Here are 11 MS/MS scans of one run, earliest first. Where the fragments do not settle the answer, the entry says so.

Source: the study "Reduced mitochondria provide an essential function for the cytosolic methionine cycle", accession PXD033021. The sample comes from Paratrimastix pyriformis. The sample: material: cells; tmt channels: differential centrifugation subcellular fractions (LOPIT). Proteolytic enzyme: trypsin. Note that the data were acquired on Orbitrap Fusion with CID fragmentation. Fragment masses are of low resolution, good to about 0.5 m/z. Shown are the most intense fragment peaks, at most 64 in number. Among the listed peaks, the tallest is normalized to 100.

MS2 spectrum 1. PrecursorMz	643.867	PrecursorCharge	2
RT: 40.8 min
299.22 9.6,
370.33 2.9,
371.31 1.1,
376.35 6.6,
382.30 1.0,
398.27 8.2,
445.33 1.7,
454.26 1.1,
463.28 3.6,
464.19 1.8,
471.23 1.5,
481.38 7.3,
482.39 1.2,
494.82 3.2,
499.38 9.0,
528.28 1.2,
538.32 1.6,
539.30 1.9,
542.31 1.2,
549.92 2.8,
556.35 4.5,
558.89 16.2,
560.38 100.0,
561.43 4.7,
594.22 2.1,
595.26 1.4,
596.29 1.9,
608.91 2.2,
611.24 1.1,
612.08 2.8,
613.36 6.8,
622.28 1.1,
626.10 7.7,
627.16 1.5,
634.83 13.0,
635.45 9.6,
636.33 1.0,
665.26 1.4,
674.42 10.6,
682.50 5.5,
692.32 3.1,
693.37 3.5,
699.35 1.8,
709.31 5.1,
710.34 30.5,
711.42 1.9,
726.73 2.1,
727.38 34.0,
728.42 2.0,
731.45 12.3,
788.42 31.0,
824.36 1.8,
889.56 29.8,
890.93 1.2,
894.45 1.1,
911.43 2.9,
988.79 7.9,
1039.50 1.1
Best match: VAQVTGGNPSK(tmt) - very high, 99%
Share of listed intensity explained: 82%
Bonds covered: 9 of 10
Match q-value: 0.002
Species: Paratrimastix pyriformis
Neutral mass: 1285.719 Da
Annotation: [(376.35, "y(1)"), (463.28, "y(2)"), (560.38, "y(3)"), (674.42, "y(4)"), (731.45, "y(5)"), (788.42, "y(6)"), (889.56, "y(7)"), (494.82, "y(8)^2"), (558.89, "y(9)^2"), (299.22, "b(3)"), (398.27, "b(4)"), (499.38, "b(5)"), (556.35, "b(6)"), (613.36, "b(7)"), (727.38, "b(8)"), (911.43, "b(10)"), (549.92, "y(9)-H2O^2"), (481.38, "b(5)-H2O"), (709.31, "b(8)-H2O"), (710.34, "b(8)-NH3"), (370.33, "a(4)"), (634.83, "p-H2O^2"), (561.43, "y(3) isotope"), (711.42, "b(8)-NH3 isotope"), (728.42, "b(8) isotope")]

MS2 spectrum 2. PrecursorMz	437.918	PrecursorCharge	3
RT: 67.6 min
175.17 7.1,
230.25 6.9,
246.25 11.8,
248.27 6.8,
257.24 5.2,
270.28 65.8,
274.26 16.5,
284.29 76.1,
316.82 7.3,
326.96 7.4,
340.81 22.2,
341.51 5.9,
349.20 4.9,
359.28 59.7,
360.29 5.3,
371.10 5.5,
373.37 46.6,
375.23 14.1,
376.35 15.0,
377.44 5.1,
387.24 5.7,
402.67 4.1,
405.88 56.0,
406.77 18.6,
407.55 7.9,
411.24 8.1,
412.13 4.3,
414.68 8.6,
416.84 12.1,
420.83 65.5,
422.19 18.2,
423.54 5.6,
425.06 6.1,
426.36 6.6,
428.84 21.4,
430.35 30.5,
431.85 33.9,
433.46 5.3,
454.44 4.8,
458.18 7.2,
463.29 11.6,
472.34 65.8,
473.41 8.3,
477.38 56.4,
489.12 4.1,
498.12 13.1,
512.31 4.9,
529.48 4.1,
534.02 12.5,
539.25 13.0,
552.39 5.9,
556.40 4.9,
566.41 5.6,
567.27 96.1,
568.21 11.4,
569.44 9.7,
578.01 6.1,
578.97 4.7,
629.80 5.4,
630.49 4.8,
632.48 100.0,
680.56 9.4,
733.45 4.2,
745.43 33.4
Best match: (tmt)-Q(deam)AHLC(cam)ILAR - very high, 98%
Share of listed intensity explained: 60%
Bonds covered: 6 of 8
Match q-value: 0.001
Species: Paratrimastix pyriformis
Neutral mass: 1310.732 Da
Annotation: [(175.17, "y(1)"), (246.25, "y(2)"), (472.34, "y(4)"), (632.48, "y(5)"), (316.82, "y(5)^2"), (745.43, "y(6)"), (373.37, "y(6)^2"), (430.35, "b(2)"), (567.27, "b(3)"), (284.29, "b(3)^2"), (680.56, "b(4)"), (340.81, "b(4)^2"), (420.83, "b(5)^2"), (534.02, "b(7)^2"), (539.25, "a(3)"), (359.28, "y(3) or b(1)"), (477.38, "y(8)^2 or b(6)^2"), (473.41, "y(4) isotope"), (568.21, "b(3) isotope")]

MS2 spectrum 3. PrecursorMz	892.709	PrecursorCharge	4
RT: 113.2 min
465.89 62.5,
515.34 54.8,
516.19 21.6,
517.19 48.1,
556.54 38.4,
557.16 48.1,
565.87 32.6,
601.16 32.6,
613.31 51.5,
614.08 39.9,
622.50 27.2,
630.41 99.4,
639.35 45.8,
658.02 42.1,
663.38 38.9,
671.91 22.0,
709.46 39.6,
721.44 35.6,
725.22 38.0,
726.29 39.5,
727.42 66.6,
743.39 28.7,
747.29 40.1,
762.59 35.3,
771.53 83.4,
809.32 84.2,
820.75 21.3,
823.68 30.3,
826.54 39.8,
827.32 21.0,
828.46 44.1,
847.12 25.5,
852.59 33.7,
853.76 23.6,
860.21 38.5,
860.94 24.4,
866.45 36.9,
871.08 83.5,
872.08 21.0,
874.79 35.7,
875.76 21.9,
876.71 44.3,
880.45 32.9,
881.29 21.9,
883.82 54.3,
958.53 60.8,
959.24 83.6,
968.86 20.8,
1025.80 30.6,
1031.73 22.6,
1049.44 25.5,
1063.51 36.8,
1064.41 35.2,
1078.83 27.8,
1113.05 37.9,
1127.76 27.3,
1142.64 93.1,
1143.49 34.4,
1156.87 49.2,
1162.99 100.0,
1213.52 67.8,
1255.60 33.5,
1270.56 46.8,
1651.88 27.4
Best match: (tmt)-YLASHEVTLAEK(tmt)DPLWLGDM(ox)C(cam)STAATGR isolated at M+1 - very high, 99%
Share of listed intensity explained: 44%
Bonds covered: 15 of 27
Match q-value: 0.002
Species: Paratrimastix pyriformis
Neutral mass: 3566.807 Da (M+1 peak)
Annotation: [(663.38, "y(7)"), (1142.64, "y(11)"), (1255.60, "y(12)"), (1651.88, "y(15)"), (826.54, "y(15)^2"), (883.82, "y(16)^2"), (1162.99, "y(19)^2"), (847.12, "y(21)^3"), (465.89, "b(6)^2"), (515.34, "b(7)^2"), (565.87, "b(8)^2"), (622.50, "b(9)^2"), (658.02, "b(10)^2"), (958.53, "b(13)^2"), (671.91, "b(14)^3"), (1063.51, "b(15)^2"), (1156.87, "b(16)^2"), (771.53, "b(16)^3"), (1213.52, "b(17)^2"), (809.32, "b(17)^3"), (828.46, "b(18)^3"), (1031.73, "b(23)^3"), (1078.83, "b(25)^3"), (968.86, "y(24)^3 or b(21)^3"), (1143.49, "y(11) isotope")]

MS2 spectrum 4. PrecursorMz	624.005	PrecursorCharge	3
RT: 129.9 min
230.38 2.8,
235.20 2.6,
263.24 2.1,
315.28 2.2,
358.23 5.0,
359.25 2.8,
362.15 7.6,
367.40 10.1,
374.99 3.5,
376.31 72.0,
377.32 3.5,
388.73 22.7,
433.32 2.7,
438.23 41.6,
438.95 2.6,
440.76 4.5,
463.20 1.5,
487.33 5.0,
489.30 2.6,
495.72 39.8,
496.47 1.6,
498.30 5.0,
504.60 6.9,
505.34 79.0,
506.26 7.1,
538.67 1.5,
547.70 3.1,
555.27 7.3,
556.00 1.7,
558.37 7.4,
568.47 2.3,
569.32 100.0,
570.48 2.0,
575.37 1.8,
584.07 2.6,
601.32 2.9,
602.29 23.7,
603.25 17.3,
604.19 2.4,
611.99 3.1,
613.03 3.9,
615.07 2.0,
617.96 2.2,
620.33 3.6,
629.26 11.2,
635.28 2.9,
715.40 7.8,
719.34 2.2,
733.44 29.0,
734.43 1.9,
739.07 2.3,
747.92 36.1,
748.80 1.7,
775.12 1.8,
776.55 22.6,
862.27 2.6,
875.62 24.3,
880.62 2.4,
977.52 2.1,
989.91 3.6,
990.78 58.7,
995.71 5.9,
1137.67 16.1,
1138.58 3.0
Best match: (tmt)-EAQAFVDFLN(deam)EK(tmt) - very high, 98%
Share of listed intensity explained: 83%
Bonds covered: 9 of 11
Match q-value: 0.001
Species: Paratrimastix pyriformis
Neutral mass: 1868.993 Da
Annotation: [(376.31, "y(1)"), (505.34, "y(2)"), (620.33, "y(3)"), (733.44, "y(4)"), (367.40, "y(4)^2"), (880.62, "y(5)"), (995.71, "y(6)"), (498.30, "y(6)^2"), (558.37, "b(3)"), (629.26, "b(4)"), (776.55, "b(5)"), (388.73, "b(5)^2"), (875.62, "b(6)"), (438.23, "b(6)^2"), (990.78, "b(7)"), (495.72, "b(7)^2"), (1137.67, "b(8)"), (569.32, "b(8)^2"), (747.92, "b(11)^2"), (602.29, "y(3)-H2O"), (715.40, "y(4)-H2O"), (377.32, "y(1) isotope"), (506.26, "y(2) isotope"), (734.43, "y(4) isotope"), (1138.58, "b(8) isotope")]

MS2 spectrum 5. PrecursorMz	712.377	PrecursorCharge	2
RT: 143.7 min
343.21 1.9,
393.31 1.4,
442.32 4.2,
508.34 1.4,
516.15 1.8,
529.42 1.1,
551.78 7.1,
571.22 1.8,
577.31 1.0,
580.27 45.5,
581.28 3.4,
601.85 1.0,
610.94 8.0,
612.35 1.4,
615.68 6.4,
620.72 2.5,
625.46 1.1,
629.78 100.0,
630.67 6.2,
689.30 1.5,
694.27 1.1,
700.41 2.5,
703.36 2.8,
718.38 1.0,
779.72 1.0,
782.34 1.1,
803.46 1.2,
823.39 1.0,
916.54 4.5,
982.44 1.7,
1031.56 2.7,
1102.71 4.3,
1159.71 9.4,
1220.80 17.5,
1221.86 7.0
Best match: (tmt)-LVSC(cam)GGLDAGVF - high, 90%
Share of listed intensity explained: 11%
Bonds covered: 6 of 11
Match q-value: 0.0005
Species: Paratrimastix pyriformis
Neutral mass: 1422.739 Da
Peptide ends: one end was not made by the enzyme
Annotation: [(442.32, "b(2)"), (803.46, "b(6)"), (916.54, "b(7)"), (1031.56, "b(8)"), (1102.71, "b(9)"), (1159.71, "b(10)"), (703.36, "p-H2O^2")]

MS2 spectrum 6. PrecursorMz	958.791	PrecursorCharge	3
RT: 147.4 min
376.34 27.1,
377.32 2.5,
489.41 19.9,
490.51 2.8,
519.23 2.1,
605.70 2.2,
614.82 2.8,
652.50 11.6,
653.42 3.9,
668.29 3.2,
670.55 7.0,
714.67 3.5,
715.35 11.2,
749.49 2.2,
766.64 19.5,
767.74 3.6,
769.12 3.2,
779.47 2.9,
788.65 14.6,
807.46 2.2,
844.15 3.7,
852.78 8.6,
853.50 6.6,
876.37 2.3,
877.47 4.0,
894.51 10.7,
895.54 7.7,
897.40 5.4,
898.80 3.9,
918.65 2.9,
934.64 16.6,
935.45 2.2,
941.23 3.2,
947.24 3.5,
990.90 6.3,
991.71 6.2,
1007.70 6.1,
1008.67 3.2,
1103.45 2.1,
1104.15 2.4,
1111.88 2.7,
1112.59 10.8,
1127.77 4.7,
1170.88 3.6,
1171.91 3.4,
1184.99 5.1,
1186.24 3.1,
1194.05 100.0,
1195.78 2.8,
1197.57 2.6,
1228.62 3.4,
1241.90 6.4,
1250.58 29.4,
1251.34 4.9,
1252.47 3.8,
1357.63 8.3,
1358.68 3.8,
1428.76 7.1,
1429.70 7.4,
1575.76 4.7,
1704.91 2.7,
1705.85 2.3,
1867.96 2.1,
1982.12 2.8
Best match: (tmt)-DYC(cam)TQDN(deam)TEAFEYLQNYIK(tmt) - moderate, 80%; else (tmt)-DYC(cam)TQ(deam)DNTEAFEYLQNYIK(tmt) - very low, 15%
Species: Paratrimastix pyriformis
Neutral mass: 2873.351 Da
Annotation under the best match: [(376.34, "y(1)"), (489.41, "y(2)"), (652.50, "y(3)"), (766.64, "y(4)"), (894.51, "y(5)"), (1007.70, "y(6)"), (1170.88, "y(7)"), (1104.15, "y(16)^2"), (668.29, "b(3)"), (897.40, "b(5)"), (1228.62, "b(8)"), (1357.63, "b(9)"), (1575.76, "b(11)"), (788.65, "b(11)^2"), (852.78, "b(12)^2"), (1867.96, "b(13)"), (934.64, "b(13)^2"), (990.90, "b(14)^2"), (749.49, "y(4)-NH3"), (779.47, "b(11)-H2O^2"), (377.32, "y(1) isotope"), (490.51, "y(2) isotope"), (653.42, "y(3) isotope"), (767.74, "y(4) isotope"), (895.54, "y(5) isotope"), (1008.67, "y(6) isotope"), (1171.91, "y(7) isotope"), (1358.68, "b(9) isotope")]

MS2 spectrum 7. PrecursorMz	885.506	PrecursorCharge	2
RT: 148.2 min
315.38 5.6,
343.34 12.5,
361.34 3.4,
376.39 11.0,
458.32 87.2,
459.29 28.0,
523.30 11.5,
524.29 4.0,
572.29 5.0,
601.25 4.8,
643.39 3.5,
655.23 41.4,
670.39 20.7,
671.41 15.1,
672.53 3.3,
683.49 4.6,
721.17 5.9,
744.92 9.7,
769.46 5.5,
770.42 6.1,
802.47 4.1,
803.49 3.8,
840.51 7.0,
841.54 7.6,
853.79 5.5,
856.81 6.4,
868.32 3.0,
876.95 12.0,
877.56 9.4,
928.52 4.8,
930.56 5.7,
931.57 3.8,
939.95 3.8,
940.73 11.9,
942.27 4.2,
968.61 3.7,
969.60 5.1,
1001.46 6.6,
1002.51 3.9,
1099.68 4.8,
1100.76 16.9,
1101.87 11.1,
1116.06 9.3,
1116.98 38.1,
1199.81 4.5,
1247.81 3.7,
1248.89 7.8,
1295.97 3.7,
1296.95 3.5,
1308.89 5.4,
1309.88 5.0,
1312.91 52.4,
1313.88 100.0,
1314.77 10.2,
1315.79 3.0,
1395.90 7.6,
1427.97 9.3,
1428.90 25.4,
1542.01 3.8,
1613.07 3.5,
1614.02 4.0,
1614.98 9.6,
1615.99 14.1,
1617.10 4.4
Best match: (tmt)-IN(deam)NVMQAVFFK(tmt) - high, 95%
Share of listed intensity explained: 43%
Bonds covered: 10 of 10
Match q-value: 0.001
Species: Paratrimastix pyriformis
Neutral mass: 1768.997 Da
Annotation: [(376.39, "y(1)"), (523.30, "y(2)"), (670.39, "y(3)"), (769.46, "y(4)"), (840.51, "y(5)"), (968.61, "y(6)"), (1099.68, "y(7)"), (1312.91, "y(9)"), (1427.97, "y(10)"), (343.34, "b(1)"), (458.32, "b(2)"), (572.29, "b(3)"), (802.47, "b(5)"), (930.56, "b(6)"), (1001.46, "b(7)"), (1100.76, "b(8)"), (1247.81, "b(9)"), (315.38, "a(1)"), (643.39, "a(4)"), (459.29, "b(2) isotope"), (524.29, "y(2) isotope"), (931.57, "b(6) isotope"), (1002.51, "b(7) isotope"), (1101.87, "b(8) isotope")]

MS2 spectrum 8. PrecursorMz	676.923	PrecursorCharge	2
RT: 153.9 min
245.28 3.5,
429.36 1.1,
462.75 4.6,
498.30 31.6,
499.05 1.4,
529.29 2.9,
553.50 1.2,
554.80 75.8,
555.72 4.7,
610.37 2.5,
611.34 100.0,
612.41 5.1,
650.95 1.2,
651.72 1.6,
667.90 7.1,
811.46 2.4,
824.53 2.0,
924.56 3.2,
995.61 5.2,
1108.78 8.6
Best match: (tmt)-VAEPGQIAIIL - high, 90%
Share of listed intensity explained: 14%
Bonds covered: 5 of 10
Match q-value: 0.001
Species: Paratrimastix pyriformis
Neutral mass: 1351.831 Da
Peptide ends: one end was not made by the enzyme
Annotation: [(245.28, "y(2)"), (429.36, "y(4)"), (824.53, "y(8)"), (529.29, "b(3)"), (811.46, "b(6)"), (924.56, "b(7)"), (995.61, "b(8)"), (1108.78, "b(9)"), (667.90, "p-H2O^2")]

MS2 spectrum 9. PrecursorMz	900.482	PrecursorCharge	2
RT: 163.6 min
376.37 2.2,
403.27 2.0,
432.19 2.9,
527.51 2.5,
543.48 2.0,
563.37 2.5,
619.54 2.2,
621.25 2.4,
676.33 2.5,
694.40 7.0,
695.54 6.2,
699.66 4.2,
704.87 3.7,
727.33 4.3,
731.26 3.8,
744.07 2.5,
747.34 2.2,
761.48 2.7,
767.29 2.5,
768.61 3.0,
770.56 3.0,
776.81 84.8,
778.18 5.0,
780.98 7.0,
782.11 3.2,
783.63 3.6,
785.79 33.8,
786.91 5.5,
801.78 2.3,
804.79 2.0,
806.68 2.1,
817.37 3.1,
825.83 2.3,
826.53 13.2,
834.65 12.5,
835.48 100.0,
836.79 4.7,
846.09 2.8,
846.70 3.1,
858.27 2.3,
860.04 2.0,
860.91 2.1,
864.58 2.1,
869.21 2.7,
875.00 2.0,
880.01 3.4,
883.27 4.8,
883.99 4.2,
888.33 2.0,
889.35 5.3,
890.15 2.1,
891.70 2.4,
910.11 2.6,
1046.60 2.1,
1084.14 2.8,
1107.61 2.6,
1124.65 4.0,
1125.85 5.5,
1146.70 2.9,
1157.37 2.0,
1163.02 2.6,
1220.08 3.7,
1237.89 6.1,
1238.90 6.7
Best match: (tmt)-VAFFSQSGALC(cam)TAVL - high, 90%
Share of listed intensity explained: 6%
Bonds covered: 5 of 14
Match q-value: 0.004
Species: Paratrimastix pyriformis
Neutral mass: 1798.949 Da
Peptide ends: one end was not made by the enzyme
Annotation: [(403.27, "y(4)"), (563.37, "y(5)"), (747.34, "y(7)"), (694.40, "b(4)"), (1124.65, "b(9)"), (1237.89, "b(10)"), (1107.61, "b(9)-NH3")]

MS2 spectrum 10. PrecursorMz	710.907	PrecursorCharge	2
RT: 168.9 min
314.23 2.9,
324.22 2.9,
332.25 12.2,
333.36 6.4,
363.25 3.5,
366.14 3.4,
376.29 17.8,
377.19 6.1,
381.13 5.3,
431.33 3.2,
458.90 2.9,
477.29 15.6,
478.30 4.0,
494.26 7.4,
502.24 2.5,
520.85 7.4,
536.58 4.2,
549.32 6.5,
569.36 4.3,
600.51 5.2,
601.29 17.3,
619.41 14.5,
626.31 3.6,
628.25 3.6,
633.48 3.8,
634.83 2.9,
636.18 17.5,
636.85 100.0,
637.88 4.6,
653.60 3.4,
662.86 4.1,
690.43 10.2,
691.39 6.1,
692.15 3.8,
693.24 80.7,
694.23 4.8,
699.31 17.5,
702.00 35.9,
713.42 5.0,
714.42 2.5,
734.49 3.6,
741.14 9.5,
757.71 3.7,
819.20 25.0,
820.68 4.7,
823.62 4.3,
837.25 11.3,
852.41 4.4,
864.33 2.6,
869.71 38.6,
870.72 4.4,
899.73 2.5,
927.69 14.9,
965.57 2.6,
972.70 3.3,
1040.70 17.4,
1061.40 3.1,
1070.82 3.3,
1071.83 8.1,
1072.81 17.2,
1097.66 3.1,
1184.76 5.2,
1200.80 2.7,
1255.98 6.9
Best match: (tmt)-LLLGGPFLGSAM(ox) - high, 90%
Share of listed intensity explained: 20%
Bonds covered: 7 of 11
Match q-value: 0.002
Species: Paratrimastix pyriformis
Neutral mass: 1419.799 Da
Peptide ends: one end was not made by the enzyme
Annotation: [(324.22, "y(3)"), (381.13, "y(4)"), (494.26, "y(5)"), (852.41, "y(9)"), (965.57, "y(10)"), (569.36, "b(3)"), (927.69, "b(7)"), (1040.70, "b(8)"), (1097.66, "b(9)"), (1184.76, "b(10)"), (1255.98, "b(11)"), (363.25, "y(4)-H2O"), (477.29, "y(5)-NH3"), (702.00, "p-H2O^2"), (478.30, "y(5)-NH3 isotope")]

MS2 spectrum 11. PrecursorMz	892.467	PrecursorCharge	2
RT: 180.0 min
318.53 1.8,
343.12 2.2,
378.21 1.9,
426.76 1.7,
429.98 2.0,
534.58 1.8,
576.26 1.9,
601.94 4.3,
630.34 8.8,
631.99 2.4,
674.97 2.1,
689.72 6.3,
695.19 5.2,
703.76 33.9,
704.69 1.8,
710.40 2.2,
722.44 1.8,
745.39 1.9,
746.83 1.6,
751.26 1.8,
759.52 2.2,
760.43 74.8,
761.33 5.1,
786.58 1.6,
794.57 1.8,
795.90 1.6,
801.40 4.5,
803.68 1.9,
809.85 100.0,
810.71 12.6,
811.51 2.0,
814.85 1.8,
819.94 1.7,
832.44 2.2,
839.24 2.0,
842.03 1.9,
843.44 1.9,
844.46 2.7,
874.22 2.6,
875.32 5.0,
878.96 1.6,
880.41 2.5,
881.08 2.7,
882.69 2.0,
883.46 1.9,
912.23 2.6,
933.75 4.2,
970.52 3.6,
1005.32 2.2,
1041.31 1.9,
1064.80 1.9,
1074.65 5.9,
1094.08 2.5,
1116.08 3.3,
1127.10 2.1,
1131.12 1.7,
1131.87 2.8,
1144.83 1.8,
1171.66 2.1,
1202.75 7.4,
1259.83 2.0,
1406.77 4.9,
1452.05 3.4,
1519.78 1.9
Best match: (tmt)-LADNC(cam)TGLQGFLVF - high, 90%
Share of listed intensity explained: 9%
Bonds covered: 5 of 13
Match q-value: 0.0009
Species: Paratrimastix pyriformis
Neutral mass: 1782.919 Da
Peptide ends: one end was not made by the enzyme
Annotation: [(710.40, "y(6)"), (880.41, "y(8)"), (1074.65, "b(8)"), (1202.75, "b(9)"), (1259.83, "b(10)"), (630.34, "b(10)^2"), (1406.77, "b(11)")]